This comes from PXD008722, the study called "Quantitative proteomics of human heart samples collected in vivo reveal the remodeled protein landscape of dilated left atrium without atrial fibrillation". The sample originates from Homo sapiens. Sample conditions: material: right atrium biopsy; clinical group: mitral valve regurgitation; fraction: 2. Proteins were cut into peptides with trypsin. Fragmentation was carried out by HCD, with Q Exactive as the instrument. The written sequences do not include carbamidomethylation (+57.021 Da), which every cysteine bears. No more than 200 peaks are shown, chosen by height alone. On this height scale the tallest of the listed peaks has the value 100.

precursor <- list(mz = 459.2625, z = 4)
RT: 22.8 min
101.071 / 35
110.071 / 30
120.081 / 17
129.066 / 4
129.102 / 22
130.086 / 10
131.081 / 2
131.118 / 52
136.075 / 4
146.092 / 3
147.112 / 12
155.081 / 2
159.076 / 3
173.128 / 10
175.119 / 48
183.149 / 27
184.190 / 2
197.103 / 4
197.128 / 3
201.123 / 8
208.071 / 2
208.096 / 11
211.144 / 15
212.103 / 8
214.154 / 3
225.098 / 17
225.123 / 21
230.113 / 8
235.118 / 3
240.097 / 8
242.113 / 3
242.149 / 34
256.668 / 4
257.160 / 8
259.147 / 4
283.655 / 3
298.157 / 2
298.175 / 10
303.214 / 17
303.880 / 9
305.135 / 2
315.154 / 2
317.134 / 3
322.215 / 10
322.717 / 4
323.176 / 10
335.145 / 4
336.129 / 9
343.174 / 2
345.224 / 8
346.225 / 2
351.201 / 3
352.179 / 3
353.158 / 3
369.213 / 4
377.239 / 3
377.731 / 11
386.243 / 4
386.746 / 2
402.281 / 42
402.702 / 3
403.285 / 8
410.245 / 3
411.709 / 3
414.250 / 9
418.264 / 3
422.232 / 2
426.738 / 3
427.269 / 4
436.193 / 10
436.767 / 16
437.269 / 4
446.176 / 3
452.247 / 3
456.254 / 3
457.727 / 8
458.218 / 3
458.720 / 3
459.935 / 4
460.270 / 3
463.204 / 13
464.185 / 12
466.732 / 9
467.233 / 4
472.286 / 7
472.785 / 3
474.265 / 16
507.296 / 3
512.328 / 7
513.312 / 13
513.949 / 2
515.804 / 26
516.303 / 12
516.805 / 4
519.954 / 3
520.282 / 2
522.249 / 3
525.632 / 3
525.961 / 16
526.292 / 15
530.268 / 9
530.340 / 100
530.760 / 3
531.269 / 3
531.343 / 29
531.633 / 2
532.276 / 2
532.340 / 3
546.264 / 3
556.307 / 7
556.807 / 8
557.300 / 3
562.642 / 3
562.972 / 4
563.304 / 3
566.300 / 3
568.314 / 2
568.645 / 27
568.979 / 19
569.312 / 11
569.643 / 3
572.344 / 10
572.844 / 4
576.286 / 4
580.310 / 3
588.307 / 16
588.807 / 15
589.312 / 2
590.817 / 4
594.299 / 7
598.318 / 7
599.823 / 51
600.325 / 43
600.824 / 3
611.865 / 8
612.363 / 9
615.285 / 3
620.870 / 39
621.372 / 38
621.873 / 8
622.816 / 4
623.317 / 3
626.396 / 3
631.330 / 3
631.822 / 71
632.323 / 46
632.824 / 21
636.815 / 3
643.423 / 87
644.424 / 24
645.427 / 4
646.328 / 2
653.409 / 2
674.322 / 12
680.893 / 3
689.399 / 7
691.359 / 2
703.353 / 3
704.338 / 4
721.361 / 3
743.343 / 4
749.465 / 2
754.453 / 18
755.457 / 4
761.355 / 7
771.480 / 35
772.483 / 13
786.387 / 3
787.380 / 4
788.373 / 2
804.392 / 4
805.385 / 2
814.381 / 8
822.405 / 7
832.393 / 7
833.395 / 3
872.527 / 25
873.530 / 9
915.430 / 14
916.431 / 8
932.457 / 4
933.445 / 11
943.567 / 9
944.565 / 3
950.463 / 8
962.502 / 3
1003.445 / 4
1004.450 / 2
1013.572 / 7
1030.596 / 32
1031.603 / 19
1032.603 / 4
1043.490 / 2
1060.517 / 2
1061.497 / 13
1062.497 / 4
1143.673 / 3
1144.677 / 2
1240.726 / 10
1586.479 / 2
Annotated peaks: 175.119 y_1, 303.214 y_2, 402.281 y_3, 530.340 y_4, 643.423 y_5, 322.215 y_5++, 771.480 y_6, 386.243 y_6++, 872.527 y_7, 436.767 y_7++, 943.567 y_8, 472.286 y_8++, 1030.596 y_9, 515.804 y_9++, 1143.673 y_10, 572.344 y_10++, 1240.726 y_11, 620.870 y_11++, 414.250 y_11+++, 689.399 y_12++, 531.633 y_14+++, 242.149 b_2, 594.299 b_5, 962.502 b_9, 512.328 y_4-H2O, 513.312 y_4-NH3, 257.160 y_4-NH3++, 626.396 y_5-NH3, 754.453 y_6-NH3, 377.731 y_6-NH3++, 1013.572 y_9-NH3, 611.865 y_11-H2O++, 612.363 y_11-NH3++, 225.123 b_2-NH3, 576.286 b_5-H2O, 674.322 b_6-NH3, 214.154 a_2, 566.300 a_5, 131.081 int(SA-CO), 159.076 int(SA), 173.128 int(LS-CO), 183.149 int(PL-CO), 197.103 int(SH-CO), 201.123 int(LS), 211.144 int(PL), 212.103 int(TQ-H2O), 225.098 int(SH), 230.113 int(TQ), 235.118 int(HP), 298.175 int(PLS), 335.145 int(QSH-H2O), 353.158 int(QSH), 369.213 int(PLSA), 598.318 int(PLSATQ), 101.071 Q immonium, 110.071 H immonium, 322.717 y_5++ iso1, 386.746 y_6++ iso1, 403.285 y_3 iso1, 437.269 y_7++ iso1, 472.785 y_8++ iso1, 516.303 y_9++ iso1, 516.805 y_9++ iso2, 531.343 y_4 iso1, 572.844 y_10++ iso1, 621.372 y_11++ iso1, 621.873 y_11++ iso2, 644.424 y_5 iso1, 645.427 y_5 iso2, 755.457 y_6-NH3 iso1, 772.483 y_6 iso1, 873.530 y_7 iso1, 944.565 y_8 iso1, 1031.603 y_9 iso1, 1032.603 y_9 iso2, 1144.677 y_10 iso1
Best candidate: LQQSHPLSATQIQVKR
Probability: 99%
Chemical formula: C79H136N26O24 | Matched intensity: 54% | Cleavages seen: 13 of 15 | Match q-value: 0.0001 | Protein: Spectrin alpha chain, non-erythrocytic 1 (SPTAN1, Q13813) | Residues: 321-336 | Species: Homo sapiens | Neutral mass: 1833.021 Da | Order not fixed by the main ion series: L1-Q2, Q3-S4